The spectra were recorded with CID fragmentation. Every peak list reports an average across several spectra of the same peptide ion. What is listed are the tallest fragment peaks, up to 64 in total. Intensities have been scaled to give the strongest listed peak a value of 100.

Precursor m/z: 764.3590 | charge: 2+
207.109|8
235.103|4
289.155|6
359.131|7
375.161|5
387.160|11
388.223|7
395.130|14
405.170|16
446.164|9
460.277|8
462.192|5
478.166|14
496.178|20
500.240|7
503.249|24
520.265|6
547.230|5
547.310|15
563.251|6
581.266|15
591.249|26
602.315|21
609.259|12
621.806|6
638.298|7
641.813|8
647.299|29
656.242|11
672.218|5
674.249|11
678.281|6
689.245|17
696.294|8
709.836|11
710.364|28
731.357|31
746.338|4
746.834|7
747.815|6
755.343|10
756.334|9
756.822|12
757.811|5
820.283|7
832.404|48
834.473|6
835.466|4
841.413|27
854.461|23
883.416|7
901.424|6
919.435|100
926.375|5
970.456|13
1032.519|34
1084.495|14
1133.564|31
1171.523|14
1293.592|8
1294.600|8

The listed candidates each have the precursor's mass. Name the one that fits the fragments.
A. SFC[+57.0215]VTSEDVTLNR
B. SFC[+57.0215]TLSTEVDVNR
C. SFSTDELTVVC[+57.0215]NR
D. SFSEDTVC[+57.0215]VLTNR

B = SFC[+57.0215]TLSTEVDVNR.

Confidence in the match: 99%
Fragment matches: a2 207.109, b2 235.103, y2 289.155, internal C[+57.0215]TL 375.161, y3 388.223, b3 395.130, internal C[+57.0215]TLS 462.192, b4-H2O 478.166, b4 496.178, y4 503.249, a5 581.266, b5-H2O 591.249, y5 602.315, b5 609.259, y11-H2O^2 638.298, y11^2 647.299, b6-H2O 678.281, b6 696.294, y6 731.357, parent-H2O^2 755.343, y7 832.404, y8-H2O 901.424, y8 919.435, b8 926.375, y9 1032.519, y10 1133.564, y11 1293.592, y11 M+1 1294.600